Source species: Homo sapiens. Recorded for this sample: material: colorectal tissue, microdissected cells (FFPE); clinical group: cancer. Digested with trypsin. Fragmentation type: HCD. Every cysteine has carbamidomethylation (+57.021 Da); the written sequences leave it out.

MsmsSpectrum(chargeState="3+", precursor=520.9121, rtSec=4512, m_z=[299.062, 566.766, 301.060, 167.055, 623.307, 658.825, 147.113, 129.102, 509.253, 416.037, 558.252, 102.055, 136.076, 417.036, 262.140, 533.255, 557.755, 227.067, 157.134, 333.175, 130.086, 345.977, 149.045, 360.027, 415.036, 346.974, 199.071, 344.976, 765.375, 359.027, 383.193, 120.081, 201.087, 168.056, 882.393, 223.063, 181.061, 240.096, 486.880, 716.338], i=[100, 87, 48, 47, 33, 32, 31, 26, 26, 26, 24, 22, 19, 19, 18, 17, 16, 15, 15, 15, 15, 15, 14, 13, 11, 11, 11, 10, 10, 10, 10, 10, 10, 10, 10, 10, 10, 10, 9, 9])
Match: EN[Deamidated]ALDRAEQAEADK (0.70); alternatively EN[Deamidated]AIDRAEQAEADK (0.30)
Peak identities (first sequence): 102.055 -> a1 | 129.102 -> y1-H2O | 130.086 -> y1-NH3 | 147.113 -> y1 | 201.087 -> internal AE | 227.067 -> b2-H2O | 262.140 -> y2 | 333.175 -> y3 | 509.253 -> y9 2+ | 533.255 -> y5 | 557.755 -> y10-H2O 2+ | 558.252 -> y10-NH3 2+ | 566.766 -> y10 2+ | 623.307 -> y11 2+ | 658.825 -> y12 2+ | 716.338 -> y13 2+ | 882.393 -> b8-H2O